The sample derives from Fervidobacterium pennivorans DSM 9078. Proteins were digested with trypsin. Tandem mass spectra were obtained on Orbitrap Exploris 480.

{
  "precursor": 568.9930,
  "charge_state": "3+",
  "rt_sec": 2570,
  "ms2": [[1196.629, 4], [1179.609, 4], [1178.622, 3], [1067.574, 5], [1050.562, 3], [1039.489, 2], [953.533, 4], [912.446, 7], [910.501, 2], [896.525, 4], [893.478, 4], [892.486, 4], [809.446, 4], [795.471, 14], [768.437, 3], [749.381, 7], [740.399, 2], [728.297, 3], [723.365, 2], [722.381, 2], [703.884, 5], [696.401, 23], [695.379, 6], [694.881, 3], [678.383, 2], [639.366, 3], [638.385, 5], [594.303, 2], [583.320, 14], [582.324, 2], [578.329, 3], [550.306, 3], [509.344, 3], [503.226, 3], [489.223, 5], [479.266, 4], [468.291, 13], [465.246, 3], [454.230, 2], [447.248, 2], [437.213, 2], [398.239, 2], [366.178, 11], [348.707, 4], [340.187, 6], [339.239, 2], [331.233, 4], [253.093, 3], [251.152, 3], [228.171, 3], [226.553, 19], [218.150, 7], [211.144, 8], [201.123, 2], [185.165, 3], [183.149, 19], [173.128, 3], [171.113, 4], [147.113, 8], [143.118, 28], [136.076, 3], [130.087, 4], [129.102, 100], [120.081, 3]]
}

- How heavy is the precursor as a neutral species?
  1703.957 Da. Working: subtract the proton mass 1.00728 from the m/z, then multiply by 3.

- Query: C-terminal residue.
  The residue is lysine (K).

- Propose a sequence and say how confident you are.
  GIKPIENGTVIDHIAK (firm, 99%)

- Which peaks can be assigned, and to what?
  y1-H2O = 129.102 | y1-NH3 = 130.087 | a2 = 143.118 | y1 = 147.113 | b2 = 171.113 | int(PI-CO) = 183.149 | y2-NH3 = 201.123 | int(PI) = 211.144 | y2 = 218.150 | int(HI) = 251.152 | int(DH) = 253.093 | y3 = 331.233 | int(IKP) = 339.239 | y6-NH3++ = 340.187 | y6++ = 348.707 | int(IDH) = 366.178 | y7++ = 398.239 | int(DHIA) = 437.213 | int(PIEN) = 454.230 | int(VIDH) = 465.246 | y4 = 468.291 | b5 = 509.344 | y5 = 583.320 | b6 = 638.385 | y6-H2O = 678.383 | y13-H2O++ = 694.881 | y13-NH3++ = 695.379 | y6 = 696.401 | y13++ = 703.884 | y7 = 795.471 | b8 = 809.446 | b9-H2O = 892.486 | b9-NH3 = 893.478 | y8 = 896.525 | b9 = 910.501 | y9 = 953.533 | y10-NH3 = 1050.562 | y10 = 1067.574 | y11-H2O = 1178.622 | y11-NH3 = 1179.609 | y11 = 1196.629